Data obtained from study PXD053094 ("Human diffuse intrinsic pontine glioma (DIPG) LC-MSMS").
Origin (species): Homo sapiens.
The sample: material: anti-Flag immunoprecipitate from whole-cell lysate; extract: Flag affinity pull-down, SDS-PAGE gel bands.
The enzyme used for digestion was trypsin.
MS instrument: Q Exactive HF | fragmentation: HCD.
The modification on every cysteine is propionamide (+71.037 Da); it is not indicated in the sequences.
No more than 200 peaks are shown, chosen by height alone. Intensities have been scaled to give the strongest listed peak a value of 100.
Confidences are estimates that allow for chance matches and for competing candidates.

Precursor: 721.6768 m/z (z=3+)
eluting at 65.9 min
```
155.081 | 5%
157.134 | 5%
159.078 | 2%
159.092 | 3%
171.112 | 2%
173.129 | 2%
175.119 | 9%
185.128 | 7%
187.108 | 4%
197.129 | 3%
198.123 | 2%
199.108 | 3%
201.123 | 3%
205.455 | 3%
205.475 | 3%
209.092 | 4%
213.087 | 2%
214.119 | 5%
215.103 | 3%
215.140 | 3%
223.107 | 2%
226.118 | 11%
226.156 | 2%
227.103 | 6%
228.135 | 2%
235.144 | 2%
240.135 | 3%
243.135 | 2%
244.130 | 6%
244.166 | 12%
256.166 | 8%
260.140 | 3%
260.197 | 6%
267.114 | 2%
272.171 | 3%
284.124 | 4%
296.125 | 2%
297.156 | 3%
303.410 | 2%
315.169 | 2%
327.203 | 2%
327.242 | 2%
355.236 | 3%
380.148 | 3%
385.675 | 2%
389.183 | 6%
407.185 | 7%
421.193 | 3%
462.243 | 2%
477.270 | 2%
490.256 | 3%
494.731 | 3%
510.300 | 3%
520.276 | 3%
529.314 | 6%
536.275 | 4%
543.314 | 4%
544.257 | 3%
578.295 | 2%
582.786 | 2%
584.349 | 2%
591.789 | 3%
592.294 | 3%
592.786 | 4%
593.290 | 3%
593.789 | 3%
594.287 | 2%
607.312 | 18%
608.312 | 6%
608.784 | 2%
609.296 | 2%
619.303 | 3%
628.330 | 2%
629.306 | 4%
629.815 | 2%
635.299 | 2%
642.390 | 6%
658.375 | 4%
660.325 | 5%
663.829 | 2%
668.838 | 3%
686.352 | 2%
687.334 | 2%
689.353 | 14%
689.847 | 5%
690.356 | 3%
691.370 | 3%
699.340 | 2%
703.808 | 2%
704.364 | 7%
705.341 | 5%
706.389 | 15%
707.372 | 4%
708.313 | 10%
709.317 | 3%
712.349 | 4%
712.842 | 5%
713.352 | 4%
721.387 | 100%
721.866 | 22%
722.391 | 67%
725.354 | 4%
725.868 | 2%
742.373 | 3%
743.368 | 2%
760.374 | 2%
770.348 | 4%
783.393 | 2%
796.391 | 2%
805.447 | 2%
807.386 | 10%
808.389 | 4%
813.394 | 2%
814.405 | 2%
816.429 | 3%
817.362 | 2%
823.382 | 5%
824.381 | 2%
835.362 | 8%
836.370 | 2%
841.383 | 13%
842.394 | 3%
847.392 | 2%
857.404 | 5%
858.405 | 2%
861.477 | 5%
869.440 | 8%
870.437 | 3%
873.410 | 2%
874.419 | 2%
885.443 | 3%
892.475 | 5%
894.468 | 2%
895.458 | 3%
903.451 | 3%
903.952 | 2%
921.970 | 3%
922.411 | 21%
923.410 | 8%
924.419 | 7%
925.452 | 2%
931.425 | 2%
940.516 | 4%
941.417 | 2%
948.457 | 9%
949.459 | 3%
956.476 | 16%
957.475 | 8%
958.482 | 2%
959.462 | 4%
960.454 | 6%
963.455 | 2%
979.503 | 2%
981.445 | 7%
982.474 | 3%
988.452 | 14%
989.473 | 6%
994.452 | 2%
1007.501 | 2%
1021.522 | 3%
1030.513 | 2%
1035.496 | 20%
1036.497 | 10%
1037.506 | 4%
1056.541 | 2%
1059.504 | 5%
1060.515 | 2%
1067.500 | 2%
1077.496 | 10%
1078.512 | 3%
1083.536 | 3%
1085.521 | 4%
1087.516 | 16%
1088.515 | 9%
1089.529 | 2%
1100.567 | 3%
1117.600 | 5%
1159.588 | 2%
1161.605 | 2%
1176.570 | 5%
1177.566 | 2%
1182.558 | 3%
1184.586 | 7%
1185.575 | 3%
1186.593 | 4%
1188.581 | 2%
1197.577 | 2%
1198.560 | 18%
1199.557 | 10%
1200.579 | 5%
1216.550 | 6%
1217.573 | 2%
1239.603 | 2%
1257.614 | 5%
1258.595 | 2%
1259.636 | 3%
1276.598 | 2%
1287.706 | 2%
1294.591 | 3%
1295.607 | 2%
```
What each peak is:
260.197,y2 +IK
536.275,y4 +EM[Oxidation]
607.312,y5 +A
706.389,y6 +V
869.440,y7 +Y
956.476,y8 +S
1085.521,y9 +E
1182.558,y10 +P
591.789,y10^2
1239.603,y11 +G
660.325,b6
823.382,b7 +Y
981.445,b9 +TG
1078.512,b10 +P
1294.591,b12 +ES
543.314,y5-64
689.353,y6-17
805.447,y7-64
892.475,y8-64
1021.522,y9-64
1067.500,y9-18
582.786,y10-18^2
963.455,b9-18
770.348,b14-17^2
592.294,y10^2 13C
608.312,y5 13C
690.356,y6-17 13C
824.381,b7 13C
870.437,y7 13C
957.475,y8 13C
958.482,y8 13C2
Best hit: VKDSTEYTGPESYVAEM[Oxidation]IK
How sure: near certain, 99%
Formula: C94H147N21O35S | Calculated monoisotopic mass: 2162.0089 Da | Precursor error: -0.2 ppm | Cleavages seen: 11 of 18 | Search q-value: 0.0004 | Organism: Homo sapiens | Observed mass: 2162.009 Da | Stretches of unproven order: V1-E6, E16-M17, I18-K19